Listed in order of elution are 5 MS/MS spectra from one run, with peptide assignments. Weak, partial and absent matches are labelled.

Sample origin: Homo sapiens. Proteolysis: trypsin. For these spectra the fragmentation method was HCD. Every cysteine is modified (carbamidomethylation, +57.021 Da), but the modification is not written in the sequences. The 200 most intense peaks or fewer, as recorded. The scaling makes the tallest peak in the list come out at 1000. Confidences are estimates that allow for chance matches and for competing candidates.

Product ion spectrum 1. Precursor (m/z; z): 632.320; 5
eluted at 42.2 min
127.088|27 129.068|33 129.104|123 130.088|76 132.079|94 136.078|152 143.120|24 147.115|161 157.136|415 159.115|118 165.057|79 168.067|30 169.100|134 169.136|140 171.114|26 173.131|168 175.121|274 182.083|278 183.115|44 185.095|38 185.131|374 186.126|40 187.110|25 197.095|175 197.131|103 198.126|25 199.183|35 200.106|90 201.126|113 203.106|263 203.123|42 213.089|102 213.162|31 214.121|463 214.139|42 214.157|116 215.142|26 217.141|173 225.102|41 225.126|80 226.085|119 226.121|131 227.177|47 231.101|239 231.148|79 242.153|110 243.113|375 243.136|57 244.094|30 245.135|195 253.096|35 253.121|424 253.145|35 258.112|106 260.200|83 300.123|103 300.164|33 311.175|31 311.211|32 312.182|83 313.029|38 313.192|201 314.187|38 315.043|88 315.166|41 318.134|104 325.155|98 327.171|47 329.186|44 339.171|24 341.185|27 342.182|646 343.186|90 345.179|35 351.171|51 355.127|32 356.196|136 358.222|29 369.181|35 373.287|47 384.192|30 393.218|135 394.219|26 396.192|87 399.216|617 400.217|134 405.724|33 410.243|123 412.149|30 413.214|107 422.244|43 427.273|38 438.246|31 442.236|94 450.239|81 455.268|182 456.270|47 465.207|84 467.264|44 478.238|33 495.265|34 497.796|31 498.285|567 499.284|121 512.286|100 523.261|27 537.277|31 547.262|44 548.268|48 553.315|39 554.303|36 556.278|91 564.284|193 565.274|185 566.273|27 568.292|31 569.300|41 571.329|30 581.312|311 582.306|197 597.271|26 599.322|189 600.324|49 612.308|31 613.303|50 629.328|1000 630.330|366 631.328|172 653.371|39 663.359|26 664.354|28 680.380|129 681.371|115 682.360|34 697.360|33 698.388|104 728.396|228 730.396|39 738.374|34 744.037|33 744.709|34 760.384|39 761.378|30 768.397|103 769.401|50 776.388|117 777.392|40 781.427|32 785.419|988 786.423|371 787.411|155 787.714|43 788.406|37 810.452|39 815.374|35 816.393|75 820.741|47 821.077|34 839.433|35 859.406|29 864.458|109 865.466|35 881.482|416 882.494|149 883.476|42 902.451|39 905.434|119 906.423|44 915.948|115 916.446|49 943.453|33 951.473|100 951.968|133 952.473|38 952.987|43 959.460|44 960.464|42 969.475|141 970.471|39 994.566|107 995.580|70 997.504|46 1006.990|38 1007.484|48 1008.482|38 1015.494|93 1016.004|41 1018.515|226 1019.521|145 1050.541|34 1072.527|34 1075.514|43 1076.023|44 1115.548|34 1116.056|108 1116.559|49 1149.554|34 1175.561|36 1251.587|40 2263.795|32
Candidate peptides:
#1 VNQIGSVTESIQACKLAQSN(deam)GWGVMVSHR - 80%
#2 VNQIGSVTESIQACKLAQ(deam)SNGWGVMVSHR - 15%
The site of the modification is ambiguous.
Ion assignments, assuming the first: {"143.12": "int IG-CO", "157.14": "int LA-CO", "159.12": "int SV-CO", "169.10": "int SV-H2O", "171.11": "int IG", "173.13": "int VT-CO", "175.12": "y1", "183.12": "int VT-H2O", "185.13": "int LA", "186.13": "a2", "187.11": "int SV", "197.10": "b2-NH3", "200.11": "int QA", "201.13": "int VT", "203.11": "int TE-CO", "213.09": "int TE-H2O", "214.12": "b2", "214.16": "int QI-CO", "225.10": "int SH", "231.10": "int TE", "242.15": "int QI", "243.11": "int NQ", "300.12": "int TES-H2O", "311.18": "int SIQ-H2O", "312.18": "y2", "313.19": "int IQA", "314.19": "a3", "315.17": "y5²⁺", "318.13": "int TES", "325.16": "b3-NH3", "329.19": "int SIQ", "342.18": "b3", "343.19": "b3 isotope", "345.18": "int GSVT", "356.20": "int NQI", "393.22": "y7²⁺", "399.22": "y3", "400.22": "y3 isotope", "427.27": "a4", "455.27": "b4", "456.27": "b4 isotope", "495.27": "b5-NH3", "498.29": "y4", "499.28": "y4 isotope", "512.29": "b5", "571.33": "a6", "581.31": "b6-H2O", "599.32": "b6", "600.32": "b6 isotope", "629.33": "y5", "630.33": "y5 isotope", "631.33": "y5 2nd isotope", "680.38": "b7-H2O", "681.37": "b7-NH3", "698.39": "b7", "728.40": "y6", "744.04": "y20³⁺", "768.40": "y7-NH3", "769.40": "y7-NH3 isotope", "781.43": "b8-H2O", "785.42": "y7", "786.42": "y7 isotope", "820.74": "y22³⁺", "821.08": "y22³⁺ isotope", "915.95": "y16²⁺", "916.45": "y16²⁺ isotope", "951.47": "y17²⁺", "951.97": "y17²⁺ isotope", "952.47": "y17²⁺ 2nd isotope", "997.50": "b10-H2O", "1006.99": "y18-NH3²⁺", "1007.48": "y18-NH3²⁺ isotope", "1015.49": "y18²⁺", "1016.00": "y18²⁺ isotope"}

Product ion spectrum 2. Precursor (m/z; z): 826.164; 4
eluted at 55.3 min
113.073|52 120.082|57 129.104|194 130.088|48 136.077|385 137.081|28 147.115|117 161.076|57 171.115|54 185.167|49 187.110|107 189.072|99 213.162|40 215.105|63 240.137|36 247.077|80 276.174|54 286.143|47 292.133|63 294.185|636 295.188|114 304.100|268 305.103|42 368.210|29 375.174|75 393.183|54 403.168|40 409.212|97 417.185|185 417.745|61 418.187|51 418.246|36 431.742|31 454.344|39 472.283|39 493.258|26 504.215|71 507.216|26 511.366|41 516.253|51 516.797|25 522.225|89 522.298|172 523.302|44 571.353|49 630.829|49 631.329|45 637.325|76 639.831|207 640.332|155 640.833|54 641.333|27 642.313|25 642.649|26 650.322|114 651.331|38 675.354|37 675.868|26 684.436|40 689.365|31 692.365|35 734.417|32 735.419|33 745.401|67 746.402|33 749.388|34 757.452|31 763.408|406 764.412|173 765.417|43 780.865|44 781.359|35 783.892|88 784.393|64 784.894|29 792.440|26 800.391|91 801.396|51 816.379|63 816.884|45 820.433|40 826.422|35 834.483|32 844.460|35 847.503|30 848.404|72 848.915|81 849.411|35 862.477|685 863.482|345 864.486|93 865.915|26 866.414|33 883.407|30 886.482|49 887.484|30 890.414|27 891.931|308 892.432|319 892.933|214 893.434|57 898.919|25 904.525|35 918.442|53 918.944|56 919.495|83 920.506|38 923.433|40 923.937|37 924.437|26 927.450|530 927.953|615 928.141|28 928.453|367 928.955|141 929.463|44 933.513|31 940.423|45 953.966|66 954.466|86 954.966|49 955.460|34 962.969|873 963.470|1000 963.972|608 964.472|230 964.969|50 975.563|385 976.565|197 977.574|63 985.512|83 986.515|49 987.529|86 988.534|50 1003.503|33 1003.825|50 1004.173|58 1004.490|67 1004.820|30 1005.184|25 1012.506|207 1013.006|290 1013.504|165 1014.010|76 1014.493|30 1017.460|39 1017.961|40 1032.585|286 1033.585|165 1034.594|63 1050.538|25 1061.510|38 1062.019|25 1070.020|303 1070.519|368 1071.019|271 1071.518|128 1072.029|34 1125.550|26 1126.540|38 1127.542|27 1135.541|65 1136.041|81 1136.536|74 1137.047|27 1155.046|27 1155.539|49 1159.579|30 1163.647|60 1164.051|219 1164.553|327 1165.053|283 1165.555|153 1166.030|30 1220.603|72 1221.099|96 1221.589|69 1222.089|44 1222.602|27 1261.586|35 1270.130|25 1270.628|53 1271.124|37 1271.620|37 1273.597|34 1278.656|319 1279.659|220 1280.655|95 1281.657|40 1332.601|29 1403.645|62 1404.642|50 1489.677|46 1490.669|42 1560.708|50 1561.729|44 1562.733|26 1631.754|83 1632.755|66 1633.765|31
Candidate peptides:
#1 AGYTEKIVIGMDVAASEFYRDGKYDLDFK - 99%
Mods: none | Formula: C150H225N35O47S
Ion assignments: {"120.08": "immonium F", "129.10": "y1-H2O", "130.09": "y1-NH3", "136.08": "immonium Y", "137.08": "immonium Y isotope", "147.12": "y1", "161.08": "int GM-CO", "171.12": "int IG", "185.17": "int IV-CO", "187.11": "int DV-CO", "189.07": "int GM", "213.16": "int IV", "215.11": "int DV", "247.08": "int MD", "276.17": "y2-H2O", "286.14": "int DVA", "292.13": "b3", "294.19": "y2", "295.19": "y2 isotope", "304.10": "int GMD", "305.10": "int GMD isotope", "375.17": "b4-H2O", "393.18": "b4", "403.17": "int GMDV", "409.21": "y3", "417.19": "int IGMD", "418.19": "int IGMD isotope", "431.74": "b8²⁺", "454.34": "int KIVI", "472.28": "int TEKI", "493.26": "y8²⁺", "504.22": "b5-H2O", "507.22": "int YDLD", "516.80": "b10²⁺", "522.23": "b5", "522.30": "y4", "523.30": "y4 isotope", "630.83": "b12-H2O²⁺", "631.33": "b12-H2O²⁺ isotope", "637.33": "y5", "639.83": "b12²⁺", "640.33": "b12²⁺ isotope", "640.83": "b12²⁺ 2nd isotope", "641.33": "b12²⁺ 3rd isotope", "642.31": "y16³⁺", "642.65": "y16³⁺ isotope", "650.32": "b6", "651.33": "b6 isotope", "689.37": "b13²⁺", "745.40": "b7-H2O", "746.40": "b7-H2O isotope", "763.41": "b7", "764.41": "b7 isotope", "765.42": "b7 2nd isotope", "783.89": "y12²⁺", "784.39": "y12²⁺ isotope", "784.89": "y12²⁺ 2nd isotope", "800.39": "y6", "801.40": "y6 isotope", "834.48": "a8", "844.46": "b8-H2O", "862.48": "b8", "863.48": "b8 isotope", "864.49": "b8 2nd isotope", "891.93": "y14²⁺", "892.43": "y14²⁺ isotope", "892.93": "y14²⁺ 2nd isotope", "893.43": "y14²⁺ 3rd isotope", "918.44": "y15-H2O²⁺", "918.94": "y15-H2O²⁺ isotope", "927.45": "y15²⁺", "927.95": "y15²⁺ isotope", "928.45": "y15²⁺ 2nd isotope", "928.96": "y15²⁺ 3rd isotope", "953.97": "y16-H2O²⁺", "954.47": "y16-H2O²⁺ isotope", "954.97": "y16-H2O²⁺ 2nd isotope", "955.46": "y16-H2O²⁺ 3rd isotope", "962.97": "y16²⁺", "963.47": "y16²⁺ isotope", "963.97": "y16²⁺ 2nd isotope", "964.47": "y16²⁺ 3rd isotope", "975.56": "b9", "976.57": "b9 isotope", "977.57": "b9 2nd isotope", "985.51": "y8", "986.52": "y8 isotope", "1003.50": "b27³⁺", "1004.17": "y26³⁺", "1012.51": "y17²⁺", "1013.01": "y17²⁺ isotope", "1013.50": "y17²⁺ 2nd isotope", "1014.01": "y17²⁺ 3rd isotope", "1032.59": "b10", "1033.59": "b10 isotope", "1034.59": "b10 2nd isotope", "1061.51": "y18-NH3²⁺", "1062.02": "y18-NH3²⁺ isotope", "1070.02": "y18²⁺", "1070.52": "y18²⁺ isotope", "1071.02": "y18²⁺ 2nd isotope", "1071.52": "y18²⁺ 3rd isotope", "1126.54": "y19-H2O²⁺", "1135.54": "y19²⁺", "1136.04": "y19²⁺ isotope", "1136.54": "y19²⁺ 2nd isotope", "1137.05": "y19²⁺ 3rd isotope", "1155.05": "y20-H2O²⁺", "1155.54": "y20-NH3²⁺", "1164.05": "y20²⁺", "1164.55": "y20²⁺ isotope", "1165.05": "y20²⁺ 2nd isotope", "1165.56": "y20²⁺ 3rd isotope", "1220.60": "y21²⁺", "1221.10": "y21²⁺ isotope", "1270.13": "y22²⁺", "1270.63": "y22²⁺ isotope", "1271.12": "y22²⁺ 2nd isotope", "1271.62": "y22²⁺ 3rd isotope", "1278.66": "b12", "1279.66": "b12 isotope", "1280.66": "b12 2nd isotope", "1281.66": "b12 3rd isotope"}

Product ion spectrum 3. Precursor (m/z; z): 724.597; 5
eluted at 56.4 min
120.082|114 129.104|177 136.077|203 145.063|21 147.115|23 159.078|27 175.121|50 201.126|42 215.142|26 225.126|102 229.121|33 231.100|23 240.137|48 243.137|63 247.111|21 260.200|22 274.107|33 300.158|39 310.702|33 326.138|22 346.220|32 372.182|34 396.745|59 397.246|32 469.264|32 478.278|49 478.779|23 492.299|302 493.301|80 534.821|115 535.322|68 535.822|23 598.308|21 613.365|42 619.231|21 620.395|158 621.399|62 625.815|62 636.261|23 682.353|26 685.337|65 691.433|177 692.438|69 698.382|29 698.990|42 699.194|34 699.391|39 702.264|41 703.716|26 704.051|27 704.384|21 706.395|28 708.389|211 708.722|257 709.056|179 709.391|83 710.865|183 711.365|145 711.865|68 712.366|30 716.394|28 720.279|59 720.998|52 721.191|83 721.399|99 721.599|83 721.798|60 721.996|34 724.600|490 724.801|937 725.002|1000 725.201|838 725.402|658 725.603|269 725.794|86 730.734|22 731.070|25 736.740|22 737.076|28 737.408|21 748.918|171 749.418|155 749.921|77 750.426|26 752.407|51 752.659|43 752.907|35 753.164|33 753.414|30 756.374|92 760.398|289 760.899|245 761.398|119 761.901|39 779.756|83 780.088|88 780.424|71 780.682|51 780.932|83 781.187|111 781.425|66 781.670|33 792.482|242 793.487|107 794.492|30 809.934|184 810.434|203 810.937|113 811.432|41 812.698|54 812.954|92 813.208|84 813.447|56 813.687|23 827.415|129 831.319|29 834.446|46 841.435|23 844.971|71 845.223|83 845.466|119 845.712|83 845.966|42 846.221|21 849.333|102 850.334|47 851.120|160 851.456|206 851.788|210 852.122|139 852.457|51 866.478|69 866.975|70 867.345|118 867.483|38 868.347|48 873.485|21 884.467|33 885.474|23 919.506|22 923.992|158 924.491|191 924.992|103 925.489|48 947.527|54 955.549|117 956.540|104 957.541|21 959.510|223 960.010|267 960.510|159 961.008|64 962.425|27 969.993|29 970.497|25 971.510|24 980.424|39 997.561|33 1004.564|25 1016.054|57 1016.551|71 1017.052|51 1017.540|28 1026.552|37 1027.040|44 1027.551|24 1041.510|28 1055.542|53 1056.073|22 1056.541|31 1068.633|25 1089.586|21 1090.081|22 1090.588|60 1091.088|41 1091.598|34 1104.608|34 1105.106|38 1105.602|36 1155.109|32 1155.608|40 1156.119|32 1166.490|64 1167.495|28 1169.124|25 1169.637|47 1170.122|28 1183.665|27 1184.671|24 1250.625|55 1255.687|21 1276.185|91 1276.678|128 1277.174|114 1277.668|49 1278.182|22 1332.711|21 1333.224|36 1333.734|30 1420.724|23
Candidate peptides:
#1 (ac)-SIEKIWAREILDSRGNPTVEVDLYTAKGLFR - 99%
Mods: acetylation on the N-terminus | Formula: C163H260N44O49
Ion assignments: {"120.08": "immonium F", "136.08": "immonium Y", "175.12": "y1", "215.14": "a2", "225.13": "b2-H2O", "243.14": "b2", "310.70": "y5²⁺", "346.22": "y6²⁺", "372.18": "b3", "396.75": "y7²⁺", "397.25": "y7²⁺ isotope", "478.28": "y8²⁺", "478.78": "y8²⁺ isotope", "492.30": "y4", "493.30": "y4 isotope", "534.82": "y9²⁺", "535.32": "y9²⁺ isotope", "535.82": "y9²⁺ 2nd isotope", "613.37": "b5", "620.40": "y5", "621.40": "y5 isotope", "691.43": "y6", "692.44": "y6 isotope", "703.72": "b18³⁺", "704.05": "b18³⁺ isotope", "704.38": "b18³⁺ 2nd isotope", "706.40": "y12²⁺", "708.39": "y19³⁺", "708.72": "y19³⁺ isotope", "709.06": "y19³⁺ 2nd isotope", "709.39": "y19³⁺ 3rd isotope", "721.00": "p-H2O⁵⁺", "721.19": "p-NH3⁵⁺", "724.60": "p⁵⁺", "724.80": "p⁵⁺ isotope", "725.00": "p⁵⁺ 2nd isotope", "725.20": "p⁵⁺ 3rd isotope", "736.74": "b19³⁺", "737.08": "b19³⁺ isotope", "737.41": "b19³⁺ 2nd isotope", "748.92": "b12²⁺", "749.42": "b12²⁺ isotope", "749.92": "b12²⁺ 2nd isotope", "750.43": "b12²⁺ 3rd isotope", "779.76": "b20³⁺", "780.09": "b20³⁺ isotope", "780.42": "b20³⁺ 2nd isotope", "792.48": "y7", "793.49": "y7 isotope", "794.49": "y7 2nd isotope", "851.12": "b22³⁺", "851.46": "b22³⁺ isotope", "851.79": "b22³⁺ 2nd isotope", "852.12": "b22³⁺ 3rd isotope", "955.55": "y8", "1068.63": "y9", "1104.61": "b19²⁺", "1105.11": "b19²⁺ isotope", "1105.60": "b19²⁺ 2nd isotope", "1169.12": "b20²⁺", "1183.67": "y10", "1184.67": "y10 isotope", "1276.19": "b22²⁺", "1276.68": "b22²⁺ isotope", "1277.17": "b22²⁺ 2nd isotope", "1277.67": "b22²⁺ 3rd isotope", "1332.71": "b23²⁺", "1333.22": "b23²⁺ isotope", "1333.73": "b23²⁺ 2nd isotope"}

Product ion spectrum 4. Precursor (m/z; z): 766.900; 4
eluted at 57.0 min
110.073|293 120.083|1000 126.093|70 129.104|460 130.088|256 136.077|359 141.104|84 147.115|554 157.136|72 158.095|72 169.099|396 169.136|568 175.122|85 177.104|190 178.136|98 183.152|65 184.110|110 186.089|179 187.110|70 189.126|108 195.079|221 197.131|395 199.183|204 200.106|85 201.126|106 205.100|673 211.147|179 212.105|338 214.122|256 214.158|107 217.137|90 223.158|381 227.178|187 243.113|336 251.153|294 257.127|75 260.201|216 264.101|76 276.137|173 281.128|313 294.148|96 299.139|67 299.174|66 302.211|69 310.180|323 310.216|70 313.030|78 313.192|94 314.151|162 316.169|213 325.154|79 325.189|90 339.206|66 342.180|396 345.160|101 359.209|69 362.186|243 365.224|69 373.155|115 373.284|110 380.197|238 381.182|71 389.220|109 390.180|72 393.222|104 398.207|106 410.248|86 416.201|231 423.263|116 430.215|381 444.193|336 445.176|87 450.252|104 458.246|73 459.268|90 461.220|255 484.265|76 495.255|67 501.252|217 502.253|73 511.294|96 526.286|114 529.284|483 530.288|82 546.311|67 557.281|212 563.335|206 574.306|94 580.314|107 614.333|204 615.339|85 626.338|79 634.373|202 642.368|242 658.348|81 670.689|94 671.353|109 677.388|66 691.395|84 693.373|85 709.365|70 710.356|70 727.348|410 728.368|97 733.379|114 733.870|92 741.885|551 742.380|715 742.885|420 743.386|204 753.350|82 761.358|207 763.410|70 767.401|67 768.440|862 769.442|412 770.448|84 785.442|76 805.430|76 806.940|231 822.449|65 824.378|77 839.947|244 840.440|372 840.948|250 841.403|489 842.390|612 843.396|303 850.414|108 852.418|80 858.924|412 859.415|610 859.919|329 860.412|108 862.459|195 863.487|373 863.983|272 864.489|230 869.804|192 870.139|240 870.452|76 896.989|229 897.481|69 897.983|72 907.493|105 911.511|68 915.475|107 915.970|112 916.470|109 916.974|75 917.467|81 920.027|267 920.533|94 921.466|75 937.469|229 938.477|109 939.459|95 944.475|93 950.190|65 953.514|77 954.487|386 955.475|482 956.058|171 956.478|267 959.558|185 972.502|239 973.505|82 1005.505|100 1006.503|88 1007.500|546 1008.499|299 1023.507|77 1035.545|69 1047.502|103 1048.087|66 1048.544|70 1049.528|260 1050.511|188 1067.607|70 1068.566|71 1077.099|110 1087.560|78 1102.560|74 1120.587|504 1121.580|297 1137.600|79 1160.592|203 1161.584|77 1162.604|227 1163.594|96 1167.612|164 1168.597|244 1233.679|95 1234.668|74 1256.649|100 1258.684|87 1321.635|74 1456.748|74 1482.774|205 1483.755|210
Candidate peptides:
#1 (carb)-HIADLAGNPDLILPVPAFNVINGGSHAGNK - 90%
Mods: carbamylation on the N-terminus | Formula: C136H214N40O41
Ion assignments: {"110.07": "immonium H", "120.08": "immonium F", "129.10": "y1-H2O", "130.09": "y1-NH3", "147.12": "y1", "389.22": "y4", "733.38": "y15-NH3²⁺", "741.89": "y15²⁺", "742.38": "y15²⁺ isotope", "742.89": "y15²⁺ 2nd isotope", "743.39": "y15²⁺ 3rd isotope", "824.38": "y9-NH3", "839.95": "y17²⁺", "841.40": "y9", "937.47": "y10-NH3", "938.48": "y10-NH3 isotope", "954.49": "y10", "1035.55": "y11-H2O", "1047.50": "b10", "1160.59": "b11", "1167.61": "y12", "1256.65": "b12-NH3", "1482.77": "y15"}

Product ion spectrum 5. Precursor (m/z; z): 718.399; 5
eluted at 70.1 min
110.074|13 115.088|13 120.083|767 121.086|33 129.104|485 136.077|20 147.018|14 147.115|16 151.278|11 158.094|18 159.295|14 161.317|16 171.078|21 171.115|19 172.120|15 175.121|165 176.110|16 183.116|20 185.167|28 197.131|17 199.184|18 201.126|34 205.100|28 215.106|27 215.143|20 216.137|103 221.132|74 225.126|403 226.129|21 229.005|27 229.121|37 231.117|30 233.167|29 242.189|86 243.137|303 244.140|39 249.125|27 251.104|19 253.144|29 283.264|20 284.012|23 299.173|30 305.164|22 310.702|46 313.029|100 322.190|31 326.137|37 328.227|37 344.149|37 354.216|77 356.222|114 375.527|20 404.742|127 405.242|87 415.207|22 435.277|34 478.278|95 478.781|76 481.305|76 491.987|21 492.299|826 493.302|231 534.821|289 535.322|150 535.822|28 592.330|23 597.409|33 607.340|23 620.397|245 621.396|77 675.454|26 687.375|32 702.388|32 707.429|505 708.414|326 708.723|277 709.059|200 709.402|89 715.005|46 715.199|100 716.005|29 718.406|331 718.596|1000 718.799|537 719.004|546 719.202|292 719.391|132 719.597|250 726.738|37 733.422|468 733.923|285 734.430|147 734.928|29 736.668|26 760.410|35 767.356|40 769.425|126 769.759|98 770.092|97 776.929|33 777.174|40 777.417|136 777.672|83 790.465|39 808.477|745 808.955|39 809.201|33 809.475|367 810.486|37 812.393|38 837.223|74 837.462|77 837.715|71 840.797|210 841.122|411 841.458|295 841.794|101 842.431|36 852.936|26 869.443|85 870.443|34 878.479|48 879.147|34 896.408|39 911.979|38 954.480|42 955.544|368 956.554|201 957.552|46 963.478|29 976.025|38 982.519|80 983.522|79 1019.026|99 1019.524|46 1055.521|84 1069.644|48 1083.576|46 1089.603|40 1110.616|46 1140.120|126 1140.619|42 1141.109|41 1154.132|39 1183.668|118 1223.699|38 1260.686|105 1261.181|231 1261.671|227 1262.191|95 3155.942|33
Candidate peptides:
#1 (ac)-SILKIHAREIFDSRGNPTVEVDLFTSKGLFR - 99%
Mods: acetylation on the N-terminus | Formula: C162H259N45O47
Ion assignments: {"110.07": "immonium H", "120.08": "immonium F", "121.09": "immonium F isotope", "158.09": "y1-NH3", "171.12": "int GL", "175.12": "y1", "183.12": "int TV-H2O", "201.13": "int TV", "215.11": "int VD", "215.14": "a2", "216.14": "int SK", "221.13": "int FT-CO", "225.13": "b2-H2O", "226.13": "b2-H2O isotope", "229.12": "int VE", "231.12": "int FT-H2O", "242.19": "int LK", "243.14": "b2", "244.14": "b2 isotope", "249.13": "int FT", "305.16": "y2-NH3", "310.70": "y5²⁺", "322.19": "y2", "326.14": "int EVD-H2O", "328.23": "a3", "344.15": "int EVD", "354.22": "y6²⁺", "356.22": "b3", "404.74": "y7²⁺", "405.24": "y7²⁺ isotope", "415.21": "int SRGN", "435.28": "y3", "478.28": "y8²⁺", "478.78": "y8²⁺ isotope", "481.31": "b8²⁺", "492.30": "y4", "493.30": "y4 isotope", "534.82": "y9²⁺", "535.32": "y9²⁺ isotope", "535.82": "y9²⁺ 2nd isotope", "592.33": "y10²⁺", "597.41": "b5", "620.40": "y5", "621.40": "y5 isotope", "707.43": "y6", "715.01": "p-NH3⁵⁺", "718.41": "p⁵⁺", "733.42": "b12²⁺", "733.92": "b12²⁺ isotope", "734.43": "b12²⁺ 2nd isotope", "734.93": "b12²⁺ 3rd isotope", "769.43": "b20³⁺", "769.76": "b20³⁺ isotope", "770.09": "b20³⁺ 2nd isotope", "776.93": "b13²⁺", "790.47": "y7-H2O", "808.48": "y7", "809.48": "y7 isotope", "810.49": "y7 2nd isotope", "840.80": "b22³⁺", "878.48": "b23³⁺", "955.54": "y8", "956.55": "y8 isotope", "957.55": "y8 2nd isotope", "1089.60": "b29³⁺", "1183.67": "y10", "1260.69": "b22²⁺", "1261.18": "b22²⁺ isotope"}